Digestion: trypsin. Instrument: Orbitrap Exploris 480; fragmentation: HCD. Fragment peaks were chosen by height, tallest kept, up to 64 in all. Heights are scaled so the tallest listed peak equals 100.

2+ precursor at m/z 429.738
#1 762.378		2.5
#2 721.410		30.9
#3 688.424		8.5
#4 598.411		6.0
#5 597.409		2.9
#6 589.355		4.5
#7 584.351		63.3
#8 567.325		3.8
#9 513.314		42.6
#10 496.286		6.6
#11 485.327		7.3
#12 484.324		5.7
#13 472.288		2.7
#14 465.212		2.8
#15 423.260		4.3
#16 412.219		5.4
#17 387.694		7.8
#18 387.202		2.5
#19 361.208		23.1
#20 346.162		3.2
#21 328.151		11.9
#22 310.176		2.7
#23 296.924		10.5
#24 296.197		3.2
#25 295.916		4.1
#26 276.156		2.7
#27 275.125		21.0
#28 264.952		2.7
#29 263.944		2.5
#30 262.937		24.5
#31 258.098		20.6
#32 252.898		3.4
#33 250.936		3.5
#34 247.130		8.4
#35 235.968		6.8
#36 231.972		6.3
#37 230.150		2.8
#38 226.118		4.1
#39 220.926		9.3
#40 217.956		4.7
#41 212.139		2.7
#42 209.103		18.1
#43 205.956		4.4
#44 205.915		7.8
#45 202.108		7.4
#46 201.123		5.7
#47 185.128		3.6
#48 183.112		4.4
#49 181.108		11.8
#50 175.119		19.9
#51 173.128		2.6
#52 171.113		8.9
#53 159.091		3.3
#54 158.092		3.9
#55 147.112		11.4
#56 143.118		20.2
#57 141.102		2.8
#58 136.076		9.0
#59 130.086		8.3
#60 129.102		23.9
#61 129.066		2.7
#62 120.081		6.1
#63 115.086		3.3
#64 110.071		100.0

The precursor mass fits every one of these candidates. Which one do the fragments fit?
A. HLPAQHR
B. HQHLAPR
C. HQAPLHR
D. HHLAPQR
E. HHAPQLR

HHAPQLR, option E.

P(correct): 95%
Fragment ions: 175.119 y1, 513.314 y4, 584.351 y5, 721.410 y6, 361.208 y6(2+), 275.125 b2, 346.162 b3, 158.092 y1-NH3, 496.286 y4-NH3, 567.325 y5-NH3, 328.151 b3-H2O, 247.130 a2, 181.108 internal-HA-CO, 209.103 internal-HA, 226.118 internal-PQ, 110.071 imm. H